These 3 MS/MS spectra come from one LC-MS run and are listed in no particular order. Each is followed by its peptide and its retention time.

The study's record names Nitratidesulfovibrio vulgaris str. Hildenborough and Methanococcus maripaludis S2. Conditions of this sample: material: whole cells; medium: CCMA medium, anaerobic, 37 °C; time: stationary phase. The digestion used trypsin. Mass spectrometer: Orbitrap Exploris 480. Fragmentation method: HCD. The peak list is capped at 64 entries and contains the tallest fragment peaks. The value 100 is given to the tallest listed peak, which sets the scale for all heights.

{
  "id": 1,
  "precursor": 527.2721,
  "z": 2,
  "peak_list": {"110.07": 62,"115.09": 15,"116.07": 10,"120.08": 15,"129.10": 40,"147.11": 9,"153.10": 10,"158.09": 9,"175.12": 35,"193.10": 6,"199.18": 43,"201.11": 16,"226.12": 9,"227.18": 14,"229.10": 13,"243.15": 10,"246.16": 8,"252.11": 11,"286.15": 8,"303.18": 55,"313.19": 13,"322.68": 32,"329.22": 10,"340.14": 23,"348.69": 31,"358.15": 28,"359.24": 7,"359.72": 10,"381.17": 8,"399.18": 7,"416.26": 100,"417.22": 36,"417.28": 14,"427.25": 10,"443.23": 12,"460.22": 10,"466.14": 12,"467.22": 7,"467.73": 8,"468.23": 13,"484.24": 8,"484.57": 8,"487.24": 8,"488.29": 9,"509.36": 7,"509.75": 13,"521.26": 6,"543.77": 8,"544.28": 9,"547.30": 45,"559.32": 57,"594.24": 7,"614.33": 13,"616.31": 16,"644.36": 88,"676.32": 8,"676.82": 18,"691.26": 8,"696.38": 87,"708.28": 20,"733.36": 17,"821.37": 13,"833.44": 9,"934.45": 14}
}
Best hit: GYHHAEALR, probability 0.99
Fragment annotation: Imm-H at 110.07 | y1-NH3 at 158.09 | y1 at 175.12 | a2 at 193.10 | b3-H2O at 340.14 | y6++ at 348.69 | b3 at 358.15 | y3 at 359.24 | y7++ at 417.22 | y5 at 559.32 | y6 at 696.38 | y7 at 833.44
Recorded at 10.3 min

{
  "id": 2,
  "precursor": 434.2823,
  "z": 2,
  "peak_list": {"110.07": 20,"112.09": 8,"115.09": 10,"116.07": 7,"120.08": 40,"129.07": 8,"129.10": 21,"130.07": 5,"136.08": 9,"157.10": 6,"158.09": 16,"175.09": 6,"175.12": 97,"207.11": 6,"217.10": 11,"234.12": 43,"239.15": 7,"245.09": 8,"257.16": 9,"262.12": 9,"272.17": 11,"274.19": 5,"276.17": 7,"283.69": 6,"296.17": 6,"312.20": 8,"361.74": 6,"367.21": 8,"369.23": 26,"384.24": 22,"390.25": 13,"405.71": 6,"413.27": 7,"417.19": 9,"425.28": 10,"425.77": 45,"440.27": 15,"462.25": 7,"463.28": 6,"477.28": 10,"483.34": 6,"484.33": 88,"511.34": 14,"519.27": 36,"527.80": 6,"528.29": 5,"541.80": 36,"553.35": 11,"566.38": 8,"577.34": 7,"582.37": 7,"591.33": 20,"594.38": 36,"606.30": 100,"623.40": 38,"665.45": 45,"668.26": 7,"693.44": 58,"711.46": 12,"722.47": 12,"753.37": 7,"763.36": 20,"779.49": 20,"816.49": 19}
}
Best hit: AGVRPLVR, probability 0.95
Fragment annotation: Imm-R-NH3 at 112.09 | b2 at 129.07 | y1-NH3 at 158.09 | y1 at 175.12 | y2-NH3 at 257.16 | y2 at 274.19 | y5-NH3++ at 312.20 | y6-NH3++ at 361.74 | b4-NH3 at 367.21 | b4 at 384.24 | y7-NH3++ at 390.25 | p-H2O++ at 425.28 | p-NH3++ at 425.77 | b5-H2O at 463.28 | y4 at 484.33 | a6 at 566.38 | b6 at 594.38 | y5-NH3 at 623.40 | a7 at 665.45 | b7 at 693.44 | y6-NH3 at 722.47 | y7-NH3 at 779.49
Recorded at 15.3 min

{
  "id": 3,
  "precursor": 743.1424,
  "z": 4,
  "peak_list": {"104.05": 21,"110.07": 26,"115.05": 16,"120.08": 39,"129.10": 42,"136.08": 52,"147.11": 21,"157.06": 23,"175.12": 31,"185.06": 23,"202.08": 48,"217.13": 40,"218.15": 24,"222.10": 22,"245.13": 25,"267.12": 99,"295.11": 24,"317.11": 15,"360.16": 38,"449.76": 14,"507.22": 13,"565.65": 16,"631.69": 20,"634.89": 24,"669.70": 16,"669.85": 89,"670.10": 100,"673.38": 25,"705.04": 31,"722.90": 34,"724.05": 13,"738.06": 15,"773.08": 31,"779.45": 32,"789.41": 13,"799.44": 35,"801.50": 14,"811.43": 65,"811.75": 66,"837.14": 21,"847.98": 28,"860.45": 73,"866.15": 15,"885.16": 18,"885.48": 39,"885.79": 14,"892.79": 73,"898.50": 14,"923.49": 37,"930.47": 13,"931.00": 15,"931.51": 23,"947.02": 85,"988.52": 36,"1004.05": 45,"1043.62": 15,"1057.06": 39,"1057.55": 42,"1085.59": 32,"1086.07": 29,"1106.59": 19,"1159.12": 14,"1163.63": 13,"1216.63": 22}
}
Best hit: SNDGSLAIVHN[Deamidated]GIIENYQELKNDLLAK, probability 0.90
Fragment annotation: Imm-H at 110.07 | y1-H2O at 129.10 | Imm-Y at 136.08 | y1 at 147.11 | b2-NH3 at 185.06 | b2 at 202.08 | y2 at 218.15 | b3 at 317.11 | y18+++ at 705.04 | y19+++ at 738.06 | y13++ at 789.41 | y21+++ at 799.44 | y7 at 801.50 | y22+++ at 837.14 | y23+++ at 866.15 | y24+++ at 885.16 | y25+++ at 923.49 | y16++ at 931.00 | y16++ isotope at 931.51 | y17++ at 988.52 | y9 at 1043.62 | y18++ at 1057.06 | y19++ at 1106.59
Recorded at 39.2 min